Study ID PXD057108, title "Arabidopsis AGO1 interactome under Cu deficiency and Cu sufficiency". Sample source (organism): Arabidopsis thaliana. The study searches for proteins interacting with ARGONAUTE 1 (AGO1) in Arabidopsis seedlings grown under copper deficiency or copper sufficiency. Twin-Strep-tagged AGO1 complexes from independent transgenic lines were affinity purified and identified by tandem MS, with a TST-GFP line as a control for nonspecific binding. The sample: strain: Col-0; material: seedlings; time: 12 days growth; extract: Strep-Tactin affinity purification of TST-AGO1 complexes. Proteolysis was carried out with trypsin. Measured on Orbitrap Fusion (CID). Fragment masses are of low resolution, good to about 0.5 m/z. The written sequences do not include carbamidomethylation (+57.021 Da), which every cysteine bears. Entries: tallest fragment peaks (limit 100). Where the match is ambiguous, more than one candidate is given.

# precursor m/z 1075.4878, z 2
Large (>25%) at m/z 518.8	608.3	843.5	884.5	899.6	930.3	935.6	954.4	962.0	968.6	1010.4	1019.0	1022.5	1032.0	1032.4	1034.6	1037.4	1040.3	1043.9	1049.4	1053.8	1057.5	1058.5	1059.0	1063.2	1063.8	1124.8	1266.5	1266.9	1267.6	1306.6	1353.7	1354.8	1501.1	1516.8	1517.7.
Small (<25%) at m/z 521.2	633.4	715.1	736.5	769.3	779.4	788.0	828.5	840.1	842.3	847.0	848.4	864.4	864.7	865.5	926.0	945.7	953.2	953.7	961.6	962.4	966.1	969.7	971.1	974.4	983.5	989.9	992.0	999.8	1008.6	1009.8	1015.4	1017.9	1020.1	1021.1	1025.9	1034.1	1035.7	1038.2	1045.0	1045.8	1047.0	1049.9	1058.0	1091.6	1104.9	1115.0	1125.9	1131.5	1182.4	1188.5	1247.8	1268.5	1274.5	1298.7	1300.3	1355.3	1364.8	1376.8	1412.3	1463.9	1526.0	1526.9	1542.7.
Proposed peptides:
#1 ELDFQYSPFSAQQSMQSR picked at isotope +1	80%
#2 ELDFQ(deam)YSPFSAQQSMQSR	10%
Measured neutral mass: 2148.961 Da (M+1 peak)
Fragment assignments under the best match: 521.2 = y(4), 608.3 = y(5), 633.4 = b(5), 736.5 = y(6), 779.4 = b(6)-17, 864.4 = y(7), 935.6 = y(8), 962.4 = b(8)-18, 1022.5 = y(9), 1266.5 = y(11), 1353.7 = y(12), 1354.8 = y(12) iso1, 1516.8 = y(13), 1517.7 = y(13) iso1